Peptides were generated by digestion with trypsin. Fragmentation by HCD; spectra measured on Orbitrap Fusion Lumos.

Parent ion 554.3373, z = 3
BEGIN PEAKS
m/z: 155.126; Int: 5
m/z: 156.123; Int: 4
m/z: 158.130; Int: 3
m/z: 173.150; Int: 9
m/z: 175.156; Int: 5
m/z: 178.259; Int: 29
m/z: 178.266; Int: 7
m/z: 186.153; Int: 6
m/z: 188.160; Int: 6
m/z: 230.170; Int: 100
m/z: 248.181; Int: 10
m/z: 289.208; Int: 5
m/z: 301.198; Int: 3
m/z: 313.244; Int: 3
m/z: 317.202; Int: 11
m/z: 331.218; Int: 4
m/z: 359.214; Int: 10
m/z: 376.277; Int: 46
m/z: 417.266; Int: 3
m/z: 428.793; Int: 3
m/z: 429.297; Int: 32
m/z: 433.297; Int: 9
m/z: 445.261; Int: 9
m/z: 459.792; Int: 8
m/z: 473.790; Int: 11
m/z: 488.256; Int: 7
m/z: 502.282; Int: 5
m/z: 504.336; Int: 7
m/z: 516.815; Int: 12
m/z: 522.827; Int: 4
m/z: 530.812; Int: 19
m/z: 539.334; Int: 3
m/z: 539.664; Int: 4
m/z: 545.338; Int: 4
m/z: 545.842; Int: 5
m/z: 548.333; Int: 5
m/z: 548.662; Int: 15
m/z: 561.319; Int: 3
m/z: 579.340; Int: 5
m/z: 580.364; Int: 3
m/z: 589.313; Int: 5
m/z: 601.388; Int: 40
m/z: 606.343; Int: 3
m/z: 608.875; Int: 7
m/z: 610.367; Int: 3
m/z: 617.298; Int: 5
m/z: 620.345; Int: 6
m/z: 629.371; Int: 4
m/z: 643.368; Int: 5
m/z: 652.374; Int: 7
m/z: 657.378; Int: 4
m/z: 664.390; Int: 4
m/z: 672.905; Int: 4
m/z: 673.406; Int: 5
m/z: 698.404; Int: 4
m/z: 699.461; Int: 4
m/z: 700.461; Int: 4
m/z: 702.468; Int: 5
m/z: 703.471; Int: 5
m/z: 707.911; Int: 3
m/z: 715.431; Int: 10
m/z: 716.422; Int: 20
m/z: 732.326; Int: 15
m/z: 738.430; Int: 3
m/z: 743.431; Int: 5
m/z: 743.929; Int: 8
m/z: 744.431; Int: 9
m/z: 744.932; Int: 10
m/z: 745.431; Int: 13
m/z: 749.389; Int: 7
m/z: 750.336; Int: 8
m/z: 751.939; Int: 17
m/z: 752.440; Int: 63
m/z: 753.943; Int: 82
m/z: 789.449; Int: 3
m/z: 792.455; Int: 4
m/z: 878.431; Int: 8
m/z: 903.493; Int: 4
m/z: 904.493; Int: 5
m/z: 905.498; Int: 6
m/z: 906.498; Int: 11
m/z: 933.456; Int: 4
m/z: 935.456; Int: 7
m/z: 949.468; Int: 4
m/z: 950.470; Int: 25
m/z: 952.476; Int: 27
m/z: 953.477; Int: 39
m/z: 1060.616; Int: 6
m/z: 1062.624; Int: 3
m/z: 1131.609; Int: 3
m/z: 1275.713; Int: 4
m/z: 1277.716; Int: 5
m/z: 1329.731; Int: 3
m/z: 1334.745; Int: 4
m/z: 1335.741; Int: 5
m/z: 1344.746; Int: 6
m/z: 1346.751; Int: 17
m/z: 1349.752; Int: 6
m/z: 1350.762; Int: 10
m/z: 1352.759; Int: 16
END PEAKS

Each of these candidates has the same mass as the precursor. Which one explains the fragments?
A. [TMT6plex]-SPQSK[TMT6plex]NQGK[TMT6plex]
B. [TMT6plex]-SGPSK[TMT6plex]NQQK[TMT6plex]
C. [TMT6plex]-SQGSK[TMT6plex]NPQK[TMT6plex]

Answer: C
The b and y ions that match come to 5 for A, 6 for B and 17 for C.

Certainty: 0.99
Fragment assignments: intact tag 230.17; a1 289.21; y3++ 301.20; b1 317.20; y1 376.28; a2 417.27; b2 445.26; b5++ 473.79; b3 502.28; y2 504.34; b6++ 530.81; parent-H2O+++ 548.33; parent-NH3+++ 548.66; a4 561.32; b7++ 579.34; y6++ 580.36; b4 589.31; y3 601.39; y7++ 608.88; b8++ 643.37; y8-NH3++ 664.39; y8++ 672.91; y8++ M+1 673.41; y4-NH3 698.40; y4 715.43; b6 1060.62